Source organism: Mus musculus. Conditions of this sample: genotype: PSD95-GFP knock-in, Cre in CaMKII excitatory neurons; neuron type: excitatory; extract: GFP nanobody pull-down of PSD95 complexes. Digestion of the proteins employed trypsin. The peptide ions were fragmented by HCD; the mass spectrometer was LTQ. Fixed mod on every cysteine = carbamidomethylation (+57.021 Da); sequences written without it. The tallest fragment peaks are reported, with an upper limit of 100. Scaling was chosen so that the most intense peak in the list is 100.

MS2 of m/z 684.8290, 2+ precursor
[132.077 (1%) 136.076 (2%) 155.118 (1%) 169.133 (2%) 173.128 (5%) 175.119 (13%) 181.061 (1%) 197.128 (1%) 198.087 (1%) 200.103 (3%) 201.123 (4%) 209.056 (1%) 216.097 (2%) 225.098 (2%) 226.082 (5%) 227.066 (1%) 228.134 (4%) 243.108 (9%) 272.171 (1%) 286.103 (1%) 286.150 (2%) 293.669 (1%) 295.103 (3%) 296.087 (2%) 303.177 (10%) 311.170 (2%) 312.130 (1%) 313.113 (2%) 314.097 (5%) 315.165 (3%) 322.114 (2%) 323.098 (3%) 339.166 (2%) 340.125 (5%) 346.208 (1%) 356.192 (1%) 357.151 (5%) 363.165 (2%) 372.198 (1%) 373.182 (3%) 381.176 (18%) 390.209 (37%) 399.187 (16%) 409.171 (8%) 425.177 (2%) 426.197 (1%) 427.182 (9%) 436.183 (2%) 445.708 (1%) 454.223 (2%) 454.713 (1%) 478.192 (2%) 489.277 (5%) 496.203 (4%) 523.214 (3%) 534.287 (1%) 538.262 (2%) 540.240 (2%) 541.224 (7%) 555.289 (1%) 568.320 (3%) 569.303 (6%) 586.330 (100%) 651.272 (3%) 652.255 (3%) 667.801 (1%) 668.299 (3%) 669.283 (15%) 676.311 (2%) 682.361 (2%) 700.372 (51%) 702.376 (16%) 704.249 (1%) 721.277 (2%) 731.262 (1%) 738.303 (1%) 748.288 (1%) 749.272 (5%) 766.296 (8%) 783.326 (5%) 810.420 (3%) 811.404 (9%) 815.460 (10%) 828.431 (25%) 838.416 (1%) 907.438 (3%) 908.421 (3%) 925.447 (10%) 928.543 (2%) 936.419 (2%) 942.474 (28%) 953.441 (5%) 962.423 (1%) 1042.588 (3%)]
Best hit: [-17.0265]-QDSLNQNPVSQR
Estimated probability: 0.99
Chemical formula: C55H89N19O22
Mass error: +0.4 ppm
Explained intensity: 76%
Measured neutral mass: 1367.643 Da
Residues whose order the peaks leave open: Q1-D2
Peaks accounted for:
- 169.13: internal PV-CO
- 173.13: internal SL-CO
- 175.12: y1
- 197.13: internal PV
- 198.09: internal SQ-H2O
- 201.12: internal SL
- 209.06: b2-H2O
- 216.10: internal SQ
- 227.07: b2
- 228.13: internal LN
- 243.11: internal NQ
- 286.10: a3
- 286.15: y2-NH3
- 296.09: b3-H2O
- 303.18: y2
- 311.17: internal NPV
- 314.10: b3
- 315.17: internal SLN
- 356.19: internal LNQ
- 357.15: internal NQN
- 372.20: y3-H2O
- 373.18: y3-NH3
- 390.21: y3
- 399.19: a4
- 409.17: b4-H2O
- 427.18: b4
- 489.28: y4
- 523.21: b5-H2O
- 541.22: b5
- 568.32: y5-H2O
- 569.30: y5-NH3
- 586.33: y5
- 651.27: b6-H2O
- 652.26: b6-NH3
- 669.28: b6
- 676.31: precursor-NH3++
- 682.36: y6-H2O
- 700.37: y6
- 766.30: b7-NH3
- 783.33: b7
- 810.42: y7-H2O
- 811.40: y7-NH3
- 828.43: y7
- 925.45: y8-NH3
- 942.47: y8
- 962.42: b9-NH3
Looks chimeric with: GAAQNIIPASTGAAK, 2+, precursor 685.38. Ions: b3 200.10, y4 346.21, y6 534.29, b6 555.29, y8 702.38, y9 815.46, y10 928.54, y11 1042.59